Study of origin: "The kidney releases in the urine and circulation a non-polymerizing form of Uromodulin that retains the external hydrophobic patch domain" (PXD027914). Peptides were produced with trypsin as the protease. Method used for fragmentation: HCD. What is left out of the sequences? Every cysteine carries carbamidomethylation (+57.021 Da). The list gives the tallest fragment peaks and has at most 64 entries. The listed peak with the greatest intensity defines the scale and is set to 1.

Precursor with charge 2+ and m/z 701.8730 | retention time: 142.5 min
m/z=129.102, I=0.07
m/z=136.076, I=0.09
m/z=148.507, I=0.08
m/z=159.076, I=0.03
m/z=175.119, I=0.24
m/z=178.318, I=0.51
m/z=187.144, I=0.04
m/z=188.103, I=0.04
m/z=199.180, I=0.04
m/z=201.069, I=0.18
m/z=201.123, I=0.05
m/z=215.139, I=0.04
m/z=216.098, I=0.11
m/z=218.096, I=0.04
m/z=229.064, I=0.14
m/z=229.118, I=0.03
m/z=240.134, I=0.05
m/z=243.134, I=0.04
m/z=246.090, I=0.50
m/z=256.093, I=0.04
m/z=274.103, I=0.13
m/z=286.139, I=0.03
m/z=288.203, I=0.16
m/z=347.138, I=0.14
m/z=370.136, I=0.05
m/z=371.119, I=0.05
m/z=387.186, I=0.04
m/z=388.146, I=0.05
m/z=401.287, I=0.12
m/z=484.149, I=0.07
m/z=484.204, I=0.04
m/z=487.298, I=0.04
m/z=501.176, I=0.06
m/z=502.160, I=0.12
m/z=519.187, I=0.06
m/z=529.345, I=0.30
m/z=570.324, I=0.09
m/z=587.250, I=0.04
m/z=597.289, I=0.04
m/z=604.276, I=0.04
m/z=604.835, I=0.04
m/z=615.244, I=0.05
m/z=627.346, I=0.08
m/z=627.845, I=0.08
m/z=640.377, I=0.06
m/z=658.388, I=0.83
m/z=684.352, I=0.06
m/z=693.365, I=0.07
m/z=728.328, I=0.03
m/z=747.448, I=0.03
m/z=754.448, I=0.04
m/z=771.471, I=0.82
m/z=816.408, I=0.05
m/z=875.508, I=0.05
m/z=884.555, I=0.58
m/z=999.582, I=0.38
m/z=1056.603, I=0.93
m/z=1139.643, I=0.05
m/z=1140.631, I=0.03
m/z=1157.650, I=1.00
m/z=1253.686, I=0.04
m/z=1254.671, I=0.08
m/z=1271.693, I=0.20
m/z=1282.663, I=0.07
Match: MNTGDLLEQLLR (0.99)
Elemental formula: C59H103N17O20S | Calculated monoisotopic mass: 1401.7286 Da | Precursor mass error: +2.0 ppm | Matched intensity: 81% | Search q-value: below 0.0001 | Order not shown by the fragments: none
Fragment assignments:
| m/z | ion |
|---|---|
| 1157.65 | y_10 |
| 1056.60 | y_9 |
| 658.39 | y_5 |
| 771.47 | y_6 |
| 884.56 | y_7 |
| 246.09 | b_2 |
| 999.58 | y_8 |
| 529.35 | y_4 |
| 175.12 | y_1 |
| 1271.69 | y_11 |
| 288.20 | y_2 |
| 229.06 | b_2-NH3 |
| 347.14 | b_3 |
| 274.10 | int. TGD |
| 401.29 | y_3 |
| 502.16 | b_5-NH3 |
| 216.10 | int. NT |
| 570.32 | y_10-H2O^2 |
| 627.85 | y_11-H2O^2 13C |
| 627.35 | y_11-H2O^2 |
| 1254.67 | y_11-NH3 |
| 640.38 | y_5-H2O |
| 519.19 | b_5 |
| 501.18 | b_5-H2O |
| 615.24 | b_6-NH3 |
| 1139.64 | y_10-H2O |
| 201.12 | int. DL-CO |
| 388.15 | int. NTGD |
| 1253.69 | y_11-H2O |
| 256.09 | int. TGD-H2O |
| 188.10 | int. NT-CO |
| 215.14 | int. LE-CO |
| 218.10 | a_2 |
| 754.45 | y_6-NH3 |
| 243.13 | int. LE |
| 387.19 | int. TGDL |
| 286.14 | int. GDL |
| 159.08 | int. TG |
| 229.12 | int. DL |
| 728.33 | b_7-NH3 |
| 1140.63 | y_10-NH3 |